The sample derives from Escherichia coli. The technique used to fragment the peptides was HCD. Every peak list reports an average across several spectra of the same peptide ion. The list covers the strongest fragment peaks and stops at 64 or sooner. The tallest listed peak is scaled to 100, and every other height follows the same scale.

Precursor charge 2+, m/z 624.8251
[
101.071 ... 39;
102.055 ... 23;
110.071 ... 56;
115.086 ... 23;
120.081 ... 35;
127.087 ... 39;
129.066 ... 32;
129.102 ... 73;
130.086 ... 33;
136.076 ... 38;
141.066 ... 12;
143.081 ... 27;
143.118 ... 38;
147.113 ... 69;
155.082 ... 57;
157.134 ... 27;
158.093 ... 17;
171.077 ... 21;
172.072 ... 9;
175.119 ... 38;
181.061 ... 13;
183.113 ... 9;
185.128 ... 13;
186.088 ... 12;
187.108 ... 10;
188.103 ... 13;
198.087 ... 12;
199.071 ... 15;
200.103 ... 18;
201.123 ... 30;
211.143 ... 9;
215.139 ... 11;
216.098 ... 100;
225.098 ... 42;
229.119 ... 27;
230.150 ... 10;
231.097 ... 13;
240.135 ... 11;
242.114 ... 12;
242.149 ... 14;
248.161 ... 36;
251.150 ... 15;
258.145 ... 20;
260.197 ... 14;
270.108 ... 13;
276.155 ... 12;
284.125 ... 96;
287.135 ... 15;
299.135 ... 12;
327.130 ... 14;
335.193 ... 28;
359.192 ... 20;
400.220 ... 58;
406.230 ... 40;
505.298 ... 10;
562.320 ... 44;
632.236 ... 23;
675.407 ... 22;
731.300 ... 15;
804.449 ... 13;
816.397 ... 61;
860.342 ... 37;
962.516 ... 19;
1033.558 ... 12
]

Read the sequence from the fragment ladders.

Precursor (2+) at m/z 624.8251: neutral mass 1247.636 Da.

We read the y series from the C-terminus, starting from water plus a proton (19.018):
y1 147.113: +128.095 = K
y2 248.161: +101.048 = T
y3 335.193: +87.032 = S
y4 406.230: +71.037 = A
y5 505.298: +99.068 = V
y6 562.320: +57.022 = G
y7 675.407: +113.087 = L/I
y8 804.449: +129.042 = E
y10 962.516: +158.067 = a gap that fits A + S, or G + T (order open)
y11 1033.558: +71.042 = A
From the end of the y ladder to the whole peptide (MH+): 215.08 = a gap that fits N + T, or Q + S (order open)

b ions, from the N-terminus, starting at a proton (1.007):
b2 216.098: +215.091 = a gap that fits N + T, or Q + S (order open)
b3 287.135: +71.037 = A

So far the sequence reads [215.091 Da]A[158.067 Da]ELGVASTK, with masses in place of the unread parts. Any L could be I.

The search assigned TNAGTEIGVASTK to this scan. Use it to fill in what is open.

215.091 = TN (calculated 215.091)
158.067 = GT (calculated 158.069)
Total: 1247.636 Da calculated, 1247.636 Da from the precursor.

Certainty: very high, 99%
Annotated peaks: immonium E (102.055); y(1)-H2O (129.102); y(1)-NH3 (130.086); y(1) (147.113); a(2) (188.103); b(2)-H2O (198.087); b(2)-NH3 (199.071); b(2) (216.098); y(2)-H2O (230.150); int. VAS-H2O (240.135); y(2) (248.161); int. VAS (258.145); b(3)-NH3 (270.108); b(3) (287.135); b(4)-NH3 (327.130); y(3) (335.193); int. VAST (359.192); y(4) (406.230); y(5) (505.298); y(6) (562.320); y(7) (675.407); y(8) (804.449); y(10) (962.516); y(11) (1033.558)